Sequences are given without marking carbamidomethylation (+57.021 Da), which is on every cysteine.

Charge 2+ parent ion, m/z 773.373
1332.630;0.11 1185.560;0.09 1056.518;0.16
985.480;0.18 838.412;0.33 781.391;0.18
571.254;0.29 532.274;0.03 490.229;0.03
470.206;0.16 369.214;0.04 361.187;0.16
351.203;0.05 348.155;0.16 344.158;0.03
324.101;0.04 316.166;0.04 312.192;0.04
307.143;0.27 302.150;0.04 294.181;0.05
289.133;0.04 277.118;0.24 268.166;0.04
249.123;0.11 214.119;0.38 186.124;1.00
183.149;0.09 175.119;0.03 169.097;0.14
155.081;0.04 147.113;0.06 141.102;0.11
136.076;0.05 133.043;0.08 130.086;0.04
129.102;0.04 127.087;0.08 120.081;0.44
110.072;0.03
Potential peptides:
- NVFEAFGPITYCK	0.99
PTMs: only the fixed ones | Molecular formula: C72H104N16O20S | Theoretical neutral mass: 1544.7334 Da | Bonds covered: 10 of 12 | Observed mass: 1544.731 Da
Marked peaks: 120.081 is Imm-F; 127.087 is internal GP-CO; 129.102 is y_1-H2O; 130.086 is y_1-NH3; 133.043 is Imm-C(cam); 136.076 is Imm-Y; 147.113 is y_1; 155.081 is internal GP; 186.124 is a_2; 214.119 is b_2; 249.123 is internal FE-CO; 268.166 is internal GPI; 277.118 is internal FE; 289.133 is y_2-H2O; 294.181 is internal PIT-H2O; 302.150 is internal FGP; 307.143 is y_2; 312.192 is internal PIT; 324.101 is internal YC; 344.158 is b_3-NH3; 348.155 is internal FEA; 361.187 is b_3; 369.214 is internal GPIT; 470.206 is y_3; 490.229 is b_4; 571.254 is y_4; 781.391 is y_6; 838.412 is y_7; 985.480 is y_8; 1056.518 is y_9; 1185.560 is y_10; 1332.630 is y_11

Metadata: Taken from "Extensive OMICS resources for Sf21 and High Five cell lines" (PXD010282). Organisms in this study: Spodoptera frugiperda and Trichoplusia ni. Experimental condition: strain: Sf21; material: cells; extract: tryptic peptides, high pH reversed-phase prefractionated; method: MaxQuant Andromeda peak list, HCD FTMS. Enzymatic digestion was performed using trypsin. Fragments with a clear isotope pattern were recalculated as singly charged ions.